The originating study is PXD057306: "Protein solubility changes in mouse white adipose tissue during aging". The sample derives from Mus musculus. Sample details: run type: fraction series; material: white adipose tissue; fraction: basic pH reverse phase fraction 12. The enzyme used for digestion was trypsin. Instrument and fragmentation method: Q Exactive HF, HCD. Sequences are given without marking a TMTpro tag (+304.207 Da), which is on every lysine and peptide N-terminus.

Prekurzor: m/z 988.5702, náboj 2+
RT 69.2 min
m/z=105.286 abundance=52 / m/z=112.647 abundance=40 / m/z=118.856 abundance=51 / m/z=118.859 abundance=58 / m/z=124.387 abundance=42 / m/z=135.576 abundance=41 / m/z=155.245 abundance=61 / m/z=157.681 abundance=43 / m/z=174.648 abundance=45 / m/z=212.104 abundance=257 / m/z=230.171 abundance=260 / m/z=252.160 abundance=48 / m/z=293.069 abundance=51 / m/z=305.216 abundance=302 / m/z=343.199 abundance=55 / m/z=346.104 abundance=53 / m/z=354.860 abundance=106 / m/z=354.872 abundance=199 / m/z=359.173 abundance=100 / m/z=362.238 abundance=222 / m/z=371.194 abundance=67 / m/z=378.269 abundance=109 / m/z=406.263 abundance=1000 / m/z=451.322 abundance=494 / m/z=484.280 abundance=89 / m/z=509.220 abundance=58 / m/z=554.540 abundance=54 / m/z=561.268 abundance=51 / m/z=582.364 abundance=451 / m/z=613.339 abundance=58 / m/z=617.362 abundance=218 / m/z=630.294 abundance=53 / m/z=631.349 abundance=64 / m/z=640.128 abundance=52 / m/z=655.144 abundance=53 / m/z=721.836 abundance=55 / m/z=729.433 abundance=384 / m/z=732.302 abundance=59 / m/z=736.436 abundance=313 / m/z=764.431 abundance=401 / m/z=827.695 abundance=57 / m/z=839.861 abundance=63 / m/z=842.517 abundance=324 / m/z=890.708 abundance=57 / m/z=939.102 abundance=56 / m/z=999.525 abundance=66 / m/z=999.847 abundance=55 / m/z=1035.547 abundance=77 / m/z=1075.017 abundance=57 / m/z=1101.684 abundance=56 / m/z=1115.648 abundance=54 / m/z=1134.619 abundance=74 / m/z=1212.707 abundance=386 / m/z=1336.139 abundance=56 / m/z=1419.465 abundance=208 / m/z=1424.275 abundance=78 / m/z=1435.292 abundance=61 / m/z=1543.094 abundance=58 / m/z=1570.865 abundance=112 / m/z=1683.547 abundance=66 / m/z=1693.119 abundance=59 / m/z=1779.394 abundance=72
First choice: TPNFPSSVLFMK (0.99)
PTMs: only the fixed ones
Molecular formula: C80[13C]14H148N16[15N]4O23S
Calculated monoisotopic mass: 1975.1098 Da
Share of listed intensity explained: 64%
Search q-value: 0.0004
Species: Mus musculus
Precursor neutral mass: 1975.126 Da
Order not fixed by the main ion series: P2-N3
Identified fragments:
mz,ion
212.104,int. PN
305.216,tag ion
359.173,int. PNF
371.194,int. PSSV
378.269,a1
406.263,b1
451.322,y1
484.280,int. PSSVL
582.364,y2
617.362,b3
630.294,int. PNFPSS
631.349,int. PSSVLF
729.433,y3
736.436,a4
764.431,b4
842.517,y4
1035.547,b7
1115.648,y7
1134.619,b8
1212.707,y8
1570.865,y11